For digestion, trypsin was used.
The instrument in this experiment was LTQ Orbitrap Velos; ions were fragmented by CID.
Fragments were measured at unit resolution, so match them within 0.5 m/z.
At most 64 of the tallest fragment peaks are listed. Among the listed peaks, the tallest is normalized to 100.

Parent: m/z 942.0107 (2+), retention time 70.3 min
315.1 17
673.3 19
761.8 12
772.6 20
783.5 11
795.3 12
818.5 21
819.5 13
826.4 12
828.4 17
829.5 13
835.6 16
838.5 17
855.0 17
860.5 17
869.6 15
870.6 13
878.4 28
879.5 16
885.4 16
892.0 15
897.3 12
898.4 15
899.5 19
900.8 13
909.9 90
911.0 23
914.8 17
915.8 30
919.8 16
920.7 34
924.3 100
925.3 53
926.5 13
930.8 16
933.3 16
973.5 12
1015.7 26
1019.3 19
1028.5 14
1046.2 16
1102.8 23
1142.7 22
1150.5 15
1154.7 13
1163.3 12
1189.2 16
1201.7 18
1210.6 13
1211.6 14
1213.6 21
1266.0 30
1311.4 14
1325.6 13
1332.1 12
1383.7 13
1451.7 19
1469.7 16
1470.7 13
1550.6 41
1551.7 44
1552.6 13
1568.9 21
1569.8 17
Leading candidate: TAVVEGLAQEIVDGSVPAK 0.99
Mods: none
Elemental formula: C82H139N21O29
Mass error: +1.1 ppm
Matched intensity: 21%
Backbone bonds with an ion: 10 of 18
Neutral mass: 1882.007 Da
Residues the ladder does not order: T1-E5, G6-L7, G14-S15, P17-K19
Fragment ions: {"y3": 315.1, "y7": 673.3, "y8": 772.6, "y9": 885.4, "y11": 1142.7, "y12": 1213.6, "y14": 1383.7, "b9": 869.6, "b12": 1210.6, "b13": 1325.6, "b15": 1469.7, "b16": 1568.9, "b15-H2O": 1451.7, "precursor-H2O²⁺": 933.3, "b15 13C": 1470.7, "b16 13C": 1569.8}